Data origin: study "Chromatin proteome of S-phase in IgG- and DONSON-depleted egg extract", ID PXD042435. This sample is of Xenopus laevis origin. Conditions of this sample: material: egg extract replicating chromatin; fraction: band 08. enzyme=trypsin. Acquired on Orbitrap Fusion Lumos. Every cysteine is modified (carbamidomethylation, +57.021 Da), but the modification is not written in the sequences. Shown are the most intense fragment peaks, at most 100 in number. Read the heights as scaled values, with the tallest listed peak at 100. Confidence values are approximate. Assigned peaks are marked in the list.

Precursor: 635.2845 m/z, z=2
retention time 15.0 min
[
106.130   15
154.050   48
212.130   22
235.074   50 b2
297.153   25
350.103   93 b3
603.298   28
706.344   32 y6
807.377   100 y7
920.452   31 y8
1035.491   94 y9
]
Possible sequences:
#1 SM(+15.99)DITEDTVSR, 90%
Intensity explained: 74% | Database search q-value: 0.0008 | Order not fixed by the main ion series: S1-M2, E6-R11